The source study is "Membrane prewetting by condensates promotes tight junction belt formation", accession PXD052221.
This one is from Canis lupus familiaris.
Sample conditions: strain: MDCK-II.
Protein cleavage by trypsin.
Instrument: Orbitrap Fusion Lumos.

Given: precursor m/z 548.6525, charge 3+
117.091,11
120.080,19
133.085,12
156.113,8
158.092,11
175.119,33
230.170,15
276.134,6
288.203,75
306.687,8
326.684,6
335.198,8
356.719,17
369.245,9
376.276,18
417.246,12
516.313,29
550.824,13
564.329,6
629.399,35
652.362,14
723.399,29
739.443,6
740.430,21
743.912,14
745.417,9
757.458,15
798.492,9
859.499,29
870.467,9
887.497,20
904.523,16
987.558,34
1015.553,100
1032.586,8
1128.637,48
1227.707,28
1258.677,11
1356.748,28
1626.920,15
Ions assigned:
ion	m/z
y1	175.119
y2	288.203
y3	417.246
y4	516.313
y5	629.399
y6	757.458
y7	904.523
y9	1032.586
y11	1258.677
b3^2+	306.687
b4^2+	335.198
b5	740.430
b6	887.497
b7	1015.553
b8	1128.637
b9	1227.707
b10	1356.748
y1-NH3	158.092
y6-H2O	739.443
b4-NH3	652.362
b4-NH3^2+	326.684
b5-NH3	723.399
b6-NH3	870.467
a6	859.499
a7	987.558
int. FQ	276.134
imm F	120.080
intact tag	230.170
What it could be:
1. [TMT6plex]-RPEGAFQIVELR - 0.99
PTMs: a TMT 6/10/11-plex tag on the N-terminus; Elemental formula: C71[13C]4H123N20[15N]O20; Precursor error: -0.1 ppm; Organism: Canis lupus; Observed mass: 1642.936 Da